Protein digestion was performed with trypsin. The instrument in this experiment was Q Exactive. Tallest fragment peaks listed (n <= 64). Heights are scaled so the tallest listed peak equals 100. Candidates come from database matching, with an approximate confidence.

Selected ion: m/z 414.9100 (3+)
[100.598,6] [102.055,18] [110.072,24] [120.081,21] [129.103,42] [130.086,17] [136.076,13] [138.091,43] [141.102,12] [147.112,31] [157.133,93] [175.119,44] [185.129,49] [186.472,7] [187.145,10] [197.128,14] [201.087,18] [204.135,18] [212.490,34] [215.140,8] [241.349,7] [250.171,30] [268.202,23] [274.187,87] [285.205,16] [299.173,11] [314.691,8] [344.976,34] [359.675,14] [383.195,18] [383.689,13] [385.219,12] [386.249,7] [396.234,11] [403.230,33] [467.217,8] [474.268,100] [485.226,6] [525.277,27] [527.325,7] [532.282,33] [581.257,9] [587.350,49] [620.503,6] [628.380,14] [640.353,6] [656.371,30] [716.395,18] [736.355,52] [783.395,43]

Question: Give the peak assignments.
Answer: y4 (474.268); y2 (274.187); y5 (587.350); y1 (175.119); y3 (403.230); b5 (656.371); Imm-E (102.055); y6 (716.395); b2 (285.205); a5 (628.380); y3-18 (385.219); b3-18 (396.234); a3 (386.249); b4 (527.325)

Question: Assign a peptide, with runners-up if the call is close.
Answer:
- RKEIELAEVR, probability 0.99

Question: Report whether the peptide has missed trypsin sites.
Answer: The missed-cleavage count is 2, with no cut after R1 and K2.

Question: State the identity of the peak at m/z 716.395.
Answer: The identity of the m/z 716.395 peak is y6: the last 6 residues (ELAEVR), charge 1+.